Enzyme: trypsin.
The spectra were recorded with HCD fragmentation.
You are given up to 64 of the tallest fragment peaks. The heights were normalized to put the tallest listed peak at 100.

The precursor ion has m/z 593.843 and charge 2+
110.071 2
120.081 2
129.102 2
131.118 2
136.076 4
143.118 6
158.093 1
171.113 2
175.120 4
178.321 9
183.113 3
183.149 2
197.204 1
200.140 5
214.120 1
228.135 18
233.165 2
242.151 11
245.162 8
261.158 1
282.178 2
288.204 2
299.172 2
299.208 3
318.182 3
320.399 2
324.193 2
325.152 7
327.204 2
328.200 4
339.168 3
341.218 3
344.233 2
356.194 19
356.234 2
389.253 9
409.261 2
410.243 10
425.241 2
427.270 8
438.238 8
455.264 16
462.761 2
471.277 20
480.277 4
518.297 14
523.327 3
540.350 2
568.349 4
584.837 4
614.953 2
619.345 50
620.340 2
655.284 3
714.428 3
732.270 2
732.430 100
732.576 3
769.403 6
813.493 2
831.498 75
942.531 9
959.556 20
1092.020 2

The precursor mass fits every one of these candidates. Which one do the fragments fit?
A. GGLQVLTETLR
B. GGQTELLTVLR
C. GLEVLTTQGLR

A. The matched b and y ions number 13 for A, 2 for B and 3 for C.

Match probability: 99%
Interpreted peaks: 732.430 [y(6)], 831.498 [y(7)], 619.345 [y(5)], 471.277 [y(8)-H2O^2], 959.556 [y(8)], 356.194 [b(4)], 228.135 [b(3)], 455.264 [b(5)], 518.297 [y(4)], 242.151 [internal LQ], 942.531 [y(8)-NH3], 389.253 [y(3)], 438.238 [b(5)-NH3], 427.270 [a(5)], 143.118 [internal GL-CO], 200.140 [a(3)], 175.120 [y(1)], 584.837 [prec-H2O^2], 568.349 [b(6)], 480.277 [y(8)^2], 328.200 [a(4)], 339.168 [b(4)-NH3], 341.218 [internal LQV], 540.350 [a(6)], 288.204 [y(2)], 813.493 [y(7)-H2O], 171.113 [internal GL], 299.172 [internal GLQ], 158.093 [y(1)-NH3]